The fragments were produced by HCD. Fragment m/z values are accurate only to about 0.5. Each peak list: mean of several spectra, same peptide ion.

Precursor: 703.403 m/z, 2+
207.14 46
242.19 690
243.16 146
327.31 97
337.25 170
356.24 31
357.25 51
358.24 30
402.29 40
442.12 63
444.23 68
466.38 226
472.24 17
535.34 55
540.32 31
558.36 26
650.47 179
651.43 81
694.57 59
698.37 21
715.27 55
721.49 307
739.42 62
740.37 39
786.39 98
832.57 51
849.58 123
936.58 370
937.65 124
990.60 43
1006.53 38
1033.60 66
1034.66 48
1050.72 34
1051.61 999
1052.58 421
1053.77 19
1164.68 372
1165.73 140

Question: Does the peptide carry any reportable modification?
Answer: Yes - a heavy SILAC label on L13.

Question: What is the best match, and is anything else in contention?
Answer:
  GALIDSQAAIEAL[+6.0201]K [high, 99%]

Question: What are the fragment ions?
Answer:
466.38: y4
650.47: y6
721.49: y7
849.58: y8
936.58: y9
1051.61: y10
1164.68: y11
242.19: b3
832.57: y8-NH3
1033.60: y10-H2O
540.32: b6-NH3
739.42: b8-NH3
327.31: a4
337.25: y3 or b4-H2O
694.57: prec-H2O(2+)
651.43: y6 isotope
740.37: b8-NH3 isotope
937.65: y9 isotope
1052.58: y10 isotope
1165.73: y11 isotope

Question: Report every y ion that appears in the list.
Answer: y4, y6, y7, y8, y9, y10 and y11.

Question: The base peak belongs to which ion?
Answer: The peak at m/z 1051.61 is assigned to y10, which represents the last 10 residues (DSQAAIEALK), charge 1+.

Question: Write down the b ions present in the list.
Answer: b3.